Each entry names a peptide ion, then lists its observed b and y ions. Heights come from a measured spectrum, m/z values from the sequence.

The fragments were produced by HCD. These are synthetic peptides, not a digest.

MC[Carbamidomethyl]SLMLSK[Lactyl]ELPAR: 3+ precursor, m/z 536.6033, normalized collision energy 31
172.11;160 y3++ | 175.12;731 y1+ | 246.16;163 y2+ | 343.21;793 y3+ | 436.75;35 y7++ | 456.29;594 y4+ | 558.81;25 y9++ | 585.34;999 y5+ | 615.35;69 y10++ | 681.83;823 b11++
785.45;267 y6+ | 823.35;32 b7+ | 872.48;261 y7+ | 985.57;32 y8+

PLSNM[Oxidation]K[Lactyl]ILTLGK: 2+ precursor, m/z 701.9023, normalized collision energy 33
147.11;366 y1+ | 204.13;999 y2+ | 211.14;546 b2+ | 298.18;180 b3+ | 317.22;408 y3+ | 380.19;150 b6++ | 412.22;113 b4+ | 418.27;555 y4+ | 531.35;442 y5+ | 543.80;56 b9++
553.32;57 y9++ | 559.25;60 b5+ | 644.43;230 y6+ | 759.37;294 b6+ | 844.55;200 y7+ | 872.45;377 b7+ | 985.54;141 b8+ | 991.59;48 y8+ | 1086.59;79 b9+ | 1105.63;96 y9+
1192.66;451 y10+ | 1305.74;92 y11+

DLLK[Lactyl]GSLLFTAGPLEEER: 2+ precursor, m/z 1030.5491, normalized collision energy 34
175.12;275 y1+ | 229.12;429 b2+ | 304.16;248 y2+ | 342.20;203 b3+ | 433.20;141 y3+ | 542.32;97 b4+ | 562.25;73 y4+ | 599.34;91 b5+ | 686.37;45 b6+ | 772.38;200 y6+
799.46;35 b7+ | 829.41;665 y7+ | 900.44;411 y8+ | 912.54;39 b8+ | 1001.49;651 y9+ | 1148.56;999 y10+ | 1261.64;658 y11+ | 1374.73;198 y12+ | 1461.76;152 y13+ | 1518.78;708 y14+
1718.90;136 y15+

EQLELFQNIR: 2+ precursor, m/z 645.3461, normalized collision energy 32
175.12;592 y1+ | 258.11;675 b2+ | 288.20;166 y2+ | 339.19;72 y5++ | 371.19;194 b3+ | 402.25;247 y3+ | 460.25;5 y7++ | 500.24;24 b4+ | 530.30;407 y4+ | 677.37;999 y5+
760.39;5 b6+ | 790.46;736 y6+ | 888.45;4 b7+ | 919.50;780 y7+ | 1002.49;19 b8+ | 1032.58;723 y8+ | 1160.64;7 y9+

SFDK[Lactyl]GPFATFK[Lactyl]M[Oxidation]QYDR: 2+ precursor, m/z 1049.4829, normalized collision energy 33
175.12;999 y1+ | 235.11;386 b2+ | 290.15;233 y2+ | 350.13;278 b3+ | 453.21;183 y3+ | 581.27;287 y4+ | 607.27;215 b5+ | 728.30;304 y5+ | 928.42;337 y6+ | 1075.49;347 y7+
1176.54;643 y8+ | 1247.57;476 y9+ | 1394.64;83 y10+ | 1491.69;515 y11+ | 1548.72;459 y12+

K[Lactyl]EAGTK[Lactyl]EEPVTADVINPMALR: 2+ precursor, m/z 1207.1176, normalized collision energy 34
175.12;170 y1+ | 330.17;215 b2+ | 359.24;67 y3+ | 401.20;196 b3+ | 587.33;294 y5+ | 701.38;179 y6+ | 814.46;72 y7+ | 888.43;86 b7+ | 913.53;203 y8+ | 1028.56;150 y9+
1099.59;157 y10+ | 1200.64;197 y11+ | 1299.71;76 y12+ | 1396.76;999 y13+ | 1525.80;219 y14+ | 1654.85;159 y15+ | 1854.96;81 y16+